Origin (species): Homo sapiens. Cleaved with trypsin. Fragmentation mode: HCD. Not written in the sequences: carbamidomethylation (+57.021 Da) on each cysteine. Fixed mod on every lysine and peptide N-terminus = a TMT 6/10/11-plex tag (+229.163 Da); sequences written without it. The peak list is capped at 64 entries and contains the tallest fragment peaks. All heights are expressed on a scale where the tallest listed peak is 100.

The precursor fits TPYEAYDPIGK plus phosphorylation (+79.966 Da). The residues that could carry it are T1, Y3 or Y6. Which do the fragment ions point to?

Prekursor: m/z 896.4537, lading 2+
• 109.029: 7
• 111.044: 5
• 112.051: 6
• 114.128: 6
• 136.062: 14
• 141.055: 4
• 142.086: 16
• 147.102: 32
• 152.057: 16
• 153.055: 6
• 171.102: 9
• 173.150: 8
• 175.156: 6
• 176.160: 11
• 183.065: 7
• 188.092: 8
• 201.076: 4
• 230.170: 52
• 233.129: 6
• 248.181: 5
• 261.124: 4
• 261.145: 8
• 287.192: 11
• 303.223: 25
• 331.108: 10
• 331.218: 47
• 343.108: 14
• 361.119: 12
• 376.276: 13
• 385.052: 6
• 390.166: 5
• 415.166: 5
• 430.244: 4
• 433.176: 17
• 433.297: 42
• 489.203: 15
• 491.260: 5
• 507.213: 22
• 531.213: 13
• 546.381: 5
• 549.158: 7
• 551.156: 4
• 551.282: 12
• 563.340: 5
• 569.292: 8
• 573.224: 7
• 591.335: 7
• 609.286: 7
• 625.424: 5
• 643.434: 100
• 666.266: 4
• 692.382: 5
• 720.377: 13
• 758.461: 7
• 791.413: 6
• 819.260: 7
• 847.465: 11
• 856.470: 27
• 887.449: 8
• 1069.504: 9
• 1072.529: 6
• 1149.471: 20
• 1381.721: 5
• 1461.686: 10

Modification site Y6, peptide TPYEAY(ph)DPIGK. The ion evidence from b3 at 591.335, b4 at 720.377 and y7 at 1072.529 matches a modified Y6 and not a modification on Y3. It is Y6, and not T1, that fits b1 at 331.218, b4 at 720.377 and y10 at 1461.686.

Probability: 0.99
Assignments: [(230.170, "whole tag"), (303.223, "a1"), (331.218, "b1"), (376.276, "y1"), (390.166, "PYE internal"), (433.297, "y2"), (546.381, "y3"), (563.340, "a3"), (591.335, "b3"), (625.424, "y4-H2O"), (643.434, "y4"), (692.382, "a4"), (720.377, "b4"), (758.461, "y5"), (791.413, "b5"), (819.260, "PYEAY(ph)D internal"), (847.465, "parent-H3PO4++"), (887.449, "parent-H2O++"), (1072.529, "y7"), (1149.471, "b7"), (1461.686, "y10")]